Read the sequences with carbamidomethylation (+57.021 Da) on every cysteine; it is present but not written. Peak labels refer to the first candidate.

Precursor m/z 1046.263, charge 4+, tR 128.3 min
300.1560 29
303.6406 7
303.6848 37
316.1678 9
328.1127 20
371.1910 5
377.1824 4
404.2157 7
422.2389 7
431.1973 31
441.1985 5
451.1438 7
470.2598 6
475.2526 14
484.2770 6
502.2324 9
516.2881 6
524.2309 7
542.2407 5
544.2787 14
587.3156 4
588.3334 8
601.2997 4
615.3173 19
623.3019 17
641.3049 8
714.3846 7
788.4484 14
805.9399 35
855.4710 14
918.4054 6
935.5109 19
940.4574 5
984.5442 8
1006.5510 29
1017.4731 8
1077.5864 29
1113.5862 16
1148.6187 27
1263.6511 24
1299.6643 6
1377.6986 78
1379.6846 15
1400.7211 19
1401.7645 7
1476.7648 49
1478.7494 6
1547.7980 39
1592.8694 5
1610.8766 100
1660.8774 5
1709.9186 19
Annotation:
* 422.2389 = y3 +FQK
* 984.5442 = y8
* 1113.5862 = y9 +E
* 1299.6643 = y11 +SV
* 1400.7211 = y12 +T
* 1610.8766 = y14 +PI
* 805.9399 = y14++
* 1709.9186 = y15 +V
* 855.4710 = y15++
* 300.1560 = b3 +DAL
* 940.4574 = b9
* 1592.8694 = y14-H2O
* 328.1127 = PDD internal
* 377.1824 = VYN internal
* 441.1985 = LPDD internal
* 451.1438 = YDGD internal
* 542.2407 = PDDLT internal
Ranking:
- DALPDDLTVYNVAGTNSYDGDYIVPITSVETGKYIFQK (toss-up, 60%)
Likely interfering peptide: MLADLAVNDAAAFTVLADAAK (2+, m/z 1046.05): b3 316.1678, b5 544.2787, y6 588.3334, b6 615.3173, b7 714.3846, y8 788.4484, y9 935.5109, y10 1006.5510, y11 1077.5864, y12 1148.6187, y13 1263.6511, y14 1377.6986, y15 1476.7648, y16 1547.7980, y17 1660.8774

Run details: The sample derives from Streptococcus mutans serotype C. Experimental condition: material: cytoplasmic membrane; medium: Terleckyj defined medium; genotype: wild type. Digestion enzyme: trypsin. Mass spectrometer: Q Exactive HF.